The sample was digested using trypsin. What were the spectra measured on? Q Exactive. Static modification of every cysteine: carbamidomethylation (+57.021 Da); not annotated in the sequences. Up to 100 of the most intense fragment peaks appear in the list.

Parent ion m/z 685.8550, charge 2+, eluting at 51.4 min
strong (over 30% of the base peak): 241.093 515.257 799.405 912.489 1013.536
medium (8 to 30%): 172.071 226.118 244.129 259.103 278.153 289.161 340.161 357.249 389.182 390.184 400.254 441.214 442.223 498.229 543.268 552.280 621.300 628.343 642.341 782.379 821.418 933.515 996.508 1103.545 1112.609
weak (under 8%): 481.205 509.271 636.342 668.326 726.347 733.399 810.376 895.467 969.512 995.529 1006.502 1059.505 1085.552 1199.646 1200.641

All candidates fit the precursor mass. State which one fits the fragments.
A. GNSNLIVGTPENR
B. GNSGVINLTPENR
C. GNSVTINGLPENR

C.

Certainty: 99%
Fragment assignments:
m/z 515.257: y4
m/z 1013.536: y9
m/z 799.405: y7
m/z 912.489: y8
m/z 241.093: b3-18
m/z 498.229: y4-17
m/z 289.161: y2
m/z 259.103: b3
m/z 172.071: b2
m/z 782.379: y7-17
m/z 340.161: b4-18
m/z 996.508: y9-17
m/z 628.343: y5
m/z 441.214: b5-18
m/z 1112.609: y10
m/z 895.467: y8-17
m/z 1200.641: y11 M+1
m/z 1199.646: y11
m/z 995.529: y9-18
m/z 726.347: b8-17